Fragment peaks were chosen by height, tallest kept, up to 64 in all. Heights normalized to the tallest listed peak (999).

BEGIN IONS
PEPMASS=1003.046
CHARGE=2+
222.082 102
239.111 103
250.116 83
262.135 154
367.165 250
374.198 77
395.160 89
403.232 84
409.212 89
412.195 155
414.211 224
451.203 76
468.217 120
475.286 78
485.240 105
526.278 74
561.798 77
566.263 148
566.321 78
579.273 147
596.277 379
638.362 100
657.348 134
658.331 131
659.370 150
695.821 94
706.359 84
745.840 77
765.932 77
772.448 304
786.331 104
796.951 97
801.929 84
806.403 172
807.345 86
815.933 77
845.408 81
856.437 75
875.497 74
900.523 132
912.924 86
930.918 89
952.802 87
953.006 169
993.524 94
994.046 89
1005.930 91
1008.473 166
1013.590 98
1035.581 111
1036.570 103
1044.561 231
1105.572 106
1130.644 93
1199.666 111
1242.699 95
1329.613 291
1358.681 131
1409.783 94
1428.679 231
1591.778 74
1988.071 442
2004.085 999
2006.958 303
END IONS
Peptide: THQTQPLWLQLGQVLDK
Confidence in the match: confident, 99%
Modifications: none
Share of listed intensity explained: 26%
Protein: Ubiquitin-like protein 4B (Ubl4b, Q9CQ84)
Residues: 82-98
Species: Mus musculus
Ions assigned: [(262.135, "y2"), (659.370, "y6"), (772.448, "y7"), (900.523, "y8"), (1013.590, "y9"), (1199.666, "y10"), (1409.783, "y12"), (239.111, "b2"), (367.165, "b3"), (468.217, "b4"), (596.277, "b5"), (806.403, "b7"), (1105.572, "b9"), (815.933, "b14^2"), (994.046, "p-H2O^2"), (638.362, "internal PLWLQ")]

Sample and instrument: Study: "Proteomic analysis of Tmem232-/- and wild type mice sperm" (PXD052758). The sample was sourced from Mus musculus. Sample details: material: sperm from caudal epididymis; time: 8 weeks old; multiplexed genotypes: Tmem232 knockout and wild type. Protease: trypsin. Measured on timsTOF Pro. The peak lists were processed by MaxQuant, which moves fragments of known charge to their 1+ m/z.